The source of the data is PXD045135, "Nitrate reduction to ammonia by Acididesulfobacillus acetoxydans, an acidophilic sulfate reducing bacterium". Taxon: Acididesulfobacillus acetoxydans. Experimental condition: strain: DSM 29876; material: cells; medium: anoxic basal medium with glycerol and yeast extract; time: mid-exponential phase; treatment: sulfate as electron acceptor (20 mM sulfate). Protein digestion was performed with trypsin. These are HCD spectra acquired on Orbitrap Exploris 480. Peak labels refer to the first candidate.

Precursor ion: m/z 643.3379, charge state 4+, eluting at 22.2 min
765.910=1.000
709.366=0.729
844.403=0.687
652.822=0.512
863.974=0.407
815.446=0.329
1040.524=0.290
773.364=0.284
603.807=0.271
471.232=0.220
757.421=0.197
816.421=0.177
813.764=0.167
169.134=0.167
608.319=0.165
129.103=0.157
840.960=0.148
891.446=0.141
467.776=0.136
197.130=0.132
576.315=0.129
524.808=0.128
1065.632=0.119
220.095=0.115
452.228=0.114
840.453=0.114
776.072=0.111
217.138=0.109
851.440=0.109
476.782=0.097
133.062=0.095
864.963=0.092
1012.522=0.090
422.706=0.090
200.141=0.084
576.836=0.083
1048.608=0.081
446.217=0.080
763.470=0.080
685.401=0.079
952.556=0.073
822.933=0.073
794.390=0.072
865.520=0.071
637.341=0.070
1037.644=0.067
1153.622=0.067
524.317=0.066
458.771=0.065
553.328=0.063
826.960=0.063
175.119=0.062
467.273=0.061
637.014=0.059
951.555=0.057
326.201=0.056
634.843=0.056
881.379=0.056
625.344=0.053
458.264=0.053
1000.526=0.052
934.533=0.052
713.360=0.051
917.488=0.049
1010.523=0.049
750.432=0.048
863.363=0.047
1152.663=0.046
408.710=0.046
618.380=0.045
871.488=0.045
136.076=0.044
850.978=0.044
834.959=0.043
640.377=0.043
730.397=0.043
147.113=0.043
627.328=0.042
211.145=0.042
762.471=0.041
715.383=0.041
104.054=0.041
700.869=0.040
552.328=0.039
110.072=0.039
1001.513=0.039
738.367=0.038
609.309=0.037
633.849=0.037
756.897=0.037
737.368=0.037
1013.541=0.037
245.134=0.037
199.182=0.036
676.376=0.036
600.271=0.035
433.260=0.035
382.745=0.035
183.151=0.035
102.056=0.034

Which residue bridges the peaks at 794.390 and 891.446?
The gap equals 97.056 and corresponds to proline (P), which has a residue mass of 97.053.

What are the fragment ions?
175.119 (y1 +R) | 452.228 (y3 +NY) | 608.319 (y5 +GV) | 737.368 (y6 +E) | 794.390 (y7 +G) | 891.446 (y8 +P) | 446.217 (y8²⁺) | 652.822 (y12²⁺) | 709.366 (y13²⁺ +L) | 765.910 (y14²⁺ +I) | 815.446 (y15²⁺ +V) | 863.974 (y16²⁺ +P) | 576.315 (y16³⁺) | 776.072 (y22³⁺) | 813.764 (y23³⁺ +L) | 245.134 (b2 +ML) | 773.364 (b7) | 844.403 (b8 +A) | 422.706 (b8²⁺) | 471.232 (b9²⁺ +P) | 1040.524 (b10 +V) | 1153.622 (b11 +I) | 633.849 (b12²⁺ +L) | 840.453 (b16²⁺) | 917.488 (b18²⁺ +PG) | 1010.523 (b20²⁺ +EG) | 756.897 (y14-H2O²⁺) | 1012.522 (y20-NH3²⁺) | 625.344 (b12-NH3²⁺) | 1001.513 (b20-H2O²⁺) | 217.138 (a2) | 169.134 (int(PV-CO)) | 197.130 (int(PV)) | 102.056 (immonium E) | 104.054 (immonium M) | 136.076 (immonium Y) | 840.960 (b16²⁺ M+1)

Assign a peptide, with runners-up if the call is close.
MLERGGEAPVILGRAEPGEGVNYR
Chance of being right: 99%

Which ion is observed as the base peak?
The ion y14²⁺ gives the peak at m/z 765.910; it corresponds to the last 14 residues (ILGRAEPGEGVNYR), charge 2+.

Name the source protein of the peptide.
Phosphoribosylformylglycinamidine cyclo-ligase (purM, A0A8S0WXI0), residues 315 to 338.

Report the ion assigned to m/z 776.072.
m/z: 776.072 | Ion: y22³⁺ | Description: the last 22 residues (ERGGEAPVILGRAEPGEGVNYR), charge 3+